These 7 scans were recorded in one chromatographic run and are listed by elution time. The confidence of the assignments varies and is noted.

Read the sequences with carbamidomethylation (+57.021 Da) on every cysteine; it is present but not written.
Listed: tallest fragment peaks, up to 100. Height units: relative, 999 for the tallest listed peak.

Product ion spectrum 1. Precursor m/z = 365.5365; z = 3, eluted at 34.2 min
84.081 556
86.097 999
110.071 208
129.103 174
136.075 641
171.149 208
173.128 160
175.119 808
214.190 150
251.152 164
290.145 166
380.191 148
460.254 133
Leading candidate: LHELAAAVDR (prob. 0.99)
Precursor error: -0.3 ppm | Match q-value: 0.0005 | Precursor neutral mass: 1093.588 Da
Interpreted peaks: Imm-L/I (86.097), y1 (175.119), Imm-H (110.071), y2 (290.145), b2 (251.152), b3 (380.191), y4 (460.254)

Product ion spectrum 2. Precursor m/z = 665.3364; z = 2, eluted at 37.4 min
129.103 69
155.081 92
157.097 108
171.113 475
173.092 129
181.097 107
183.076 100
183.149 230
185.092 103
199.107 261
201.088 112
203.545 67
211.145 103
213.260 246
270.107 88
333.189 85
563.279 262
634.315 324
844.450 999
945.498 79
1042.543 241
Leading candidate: EASPTPLATEGTR (prob. 0.99)
Precursor error: +0.8 ppm | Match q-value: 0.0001 | Precursor neutral mass: 1328.658 Da
Interpreted peaks: y8 (844.450), internal PT-CO (171.113), y6 (634.315), y5 (563.279), internal PT (199.107), y10 (1042.543), internal PL-CO (183.149), a2 (173.092), b2 (201.088), internal SP-CO (157.097), internal PT-H2O (181.097), internal PL (211.145), internal SP (185.092), b2-H2O (183.076), b3-H2O (270.107), y3 (333.189), y9 (945.498)

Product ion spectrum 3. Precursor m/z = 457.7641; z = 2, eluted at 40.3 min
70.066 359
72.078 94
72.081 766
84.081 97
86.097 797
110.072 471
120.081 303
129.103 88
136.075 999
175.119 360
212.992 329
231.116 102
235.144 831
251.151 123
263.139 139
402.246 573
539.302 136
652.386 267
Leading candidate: YVLHGLGR (prob. 0.99)
Precursor error: +0.3 ppm | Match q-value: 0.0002 | Precursor neutral mass: 913.514 Da
Interpreted peaks: Imm-Y (136.075), a2 (235.144), Imm-L/I (86.097), Imm-V (72.081), y4 (402.246), Imm-H (110.072), y1 (175.119), y6 (652.386), b2 (263.139), y5 (539.302), internal LH (251.151)

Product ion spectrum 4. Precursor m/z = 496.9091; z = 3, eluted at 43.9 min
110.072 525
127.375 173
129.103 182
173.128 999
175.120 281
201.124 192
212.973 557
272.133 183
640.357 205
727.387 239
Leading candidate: VTVEDSMSAVHASR (prob. 0.90)
Precursor error: +1.1 ppm | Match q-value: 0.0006 | Precursor neutral mass: 1487.705 Da
Interpreted peaks: a2 (173.128), Imm-H (110.072), y1 (175.120), y7 (727.387), y6 (640.357), b2 (201.124)

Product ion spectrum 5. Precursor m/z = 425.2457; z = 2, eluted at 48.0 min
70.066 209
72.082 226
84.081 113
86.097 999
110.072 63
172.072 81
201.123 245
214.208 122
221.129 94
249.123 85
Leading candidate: GNIVTFAK (prob. 0.60)
Precursor neutral mass: 848.477 Da
Interpreted peaks: Imm-L/I (86.097), y2-NH3 (201.123), Imm-V (72.082), Imm-K-NH3 (84.081), internal TF-CO (221.129), internal TF (249.123), b2 (172.072)

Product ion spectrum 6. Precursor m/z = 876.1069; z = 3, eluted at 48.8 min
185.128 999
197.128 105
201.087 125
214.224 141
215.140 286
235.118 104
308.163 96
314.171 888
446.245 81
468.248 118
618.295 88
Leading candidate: LAEITAAQTGKPVEQINEDGDRDR (prob. 0.60)
Precursor neutral mass: 2625.299 Da
Interpreted peaks: b2 (185.128), b3 (314.171), internal IT (215.140), internal AE (201.087), internal PV (197.128), y5 (618.295), y3 (446.245)

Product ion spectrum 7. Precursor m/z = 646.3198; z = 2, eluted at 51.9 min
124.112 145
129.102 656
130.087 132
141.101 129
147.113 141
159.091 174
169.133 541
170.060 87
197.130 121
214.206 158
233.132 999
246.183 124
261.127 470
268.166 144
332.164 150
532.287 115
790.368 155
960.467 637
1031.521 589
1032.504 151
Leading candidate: M[+15.9949]LAGLEEVNSGR (prob. 0.90)
Precursor error: +1.0 ppm | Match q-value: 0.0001 | Precursor neutral mass: 1290.625 Da
Interpreted peaks: a2 (233.132), y9 (960.467), y10 (1031.521), b2 (261.127), y7 (790.368), b3 (332.164), b3-CH4SO (268.166), b2-CH4SO (197.130), y5 (532.287)

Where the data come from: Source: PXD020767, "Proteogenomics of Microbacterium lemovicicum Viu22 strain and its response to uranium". Sample: Microbacterium sp. LEw-1055. Recorded for this sample: strain: Viu22. The protease used was trypsin. MS/MS acquired on Q Exactive HF.